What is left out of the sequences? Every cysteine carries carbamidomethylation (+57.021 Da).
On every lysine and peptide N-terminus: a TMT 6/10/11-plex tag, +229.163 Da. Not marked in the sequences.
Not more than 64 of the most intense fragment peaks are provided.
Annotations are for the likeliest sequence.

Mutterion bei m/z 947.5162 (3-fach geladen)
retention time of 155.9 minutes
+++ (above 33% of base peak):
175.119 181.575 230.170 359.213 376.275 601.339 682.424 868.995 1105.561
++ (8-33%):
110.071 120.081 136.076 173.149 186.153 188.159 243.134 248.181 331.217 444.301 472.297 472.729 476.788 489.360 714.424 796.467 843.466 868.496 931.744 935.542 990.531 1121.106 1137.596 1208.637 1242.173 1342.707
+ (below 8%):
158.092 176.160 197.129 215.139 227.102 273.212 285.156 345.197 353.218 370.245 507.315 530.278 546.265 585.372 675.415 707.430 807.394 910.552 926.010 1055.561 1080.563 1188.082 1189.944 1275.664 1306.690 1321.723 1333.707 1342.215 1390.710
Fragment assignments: 175.12 y1 +R; 585.37 y5; 682.42 y6 +P; 796.47 y7 +N; 476.79 y8++ +R; 868.50 y16++; 926.01 y17++ +D; 359.21 b1 +E; 472.30 b2 +L; 601.34 b3 +E; 714.42 b4 +L; 843.47 b5 +E; 990.53 b6 +F; 1105.56 b7 +D; 1275.66 b9 +LG; 1333.71 b22++; 158.09 y1-NH3; 370.25 y3-NH3; 935.54 y8-NH3; 1137.60 y10-NH3; 1208.64 y11-NH3; 1321.72 y12-NH3; 331.22 a1; 444.30 a2; 215.14 internal-LE-CO; 243.13 internal-LE; 285.16 internal-LGN; 120.08 imm F; 230.17 tag ion; 869.00 y16++ iso1
Likeliest peptide: ELELEFDLGNLLASDRNPPTVLR [99%]
Modifications: only the fixed ones; Calculated mass: 2839.5283 Da; Error: -0.5 ppm; Protein: Ribosome biogenesis regulatory protein homolog (Rrs1, Q9CYH6)

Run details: Sample origin: Mus musculus. The digestion used trypsin. Fragmentation: HCD; instrument: Orbitrap Eclipse.